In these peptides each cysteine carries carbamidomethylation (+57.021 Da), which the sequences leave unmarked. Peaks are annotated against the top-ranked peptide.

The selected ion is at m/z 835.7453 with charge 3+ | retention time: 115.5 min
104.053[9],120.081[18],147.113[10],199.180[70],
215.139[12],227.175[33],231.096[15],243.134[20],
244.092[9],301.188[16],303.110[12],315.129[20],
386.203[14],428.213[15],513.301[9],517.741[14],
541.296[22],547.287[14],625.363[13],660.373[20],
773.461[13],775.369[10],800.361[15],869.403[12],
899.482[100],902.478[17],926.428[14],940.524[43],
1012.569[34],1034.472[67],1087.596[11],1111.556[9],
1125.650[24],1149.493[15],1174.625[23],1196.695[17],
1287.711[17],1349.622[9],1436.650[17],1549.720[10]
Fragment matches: y1 147.113; y7 800.361; y9 1034.472; y9++ 517.741; y10 1149.493; y12 1349.622; y13 1436.650; y14 1549.720; y14++ 775.369; y16++ 869.403; y17++ 926.428; b2 227.175; b5 541.296; a2 199.180; a5 513.301; int NGM 303.110; int ENA 315.129; int IENA 428.213; imm. M 104.053
Peptide call: LIENAINGMLSSLDPHSSYMNAK
ID confidence: secure, 99%
Mass error: +4.0 ppm
Bonds covered: 11 of 22
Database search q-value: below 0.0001
Order taken from the database: E3-A5, G8-M9, S12-L13, P15-H16, S17-A22
Probable co-eluting peptide: LGFSAALLPSASAELPK (2+, m/z 836.47): b6 547.287; b7 660.373; y9 899.482; y10 1012.569; y11 1125.650; y12 1196.695

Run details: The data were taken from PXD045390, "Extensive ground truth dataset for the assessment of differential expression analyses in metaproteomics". Proteins were proteolysed with trypsin. MS/MS on Orbitrap Exploris 480, fragmentation by HCD.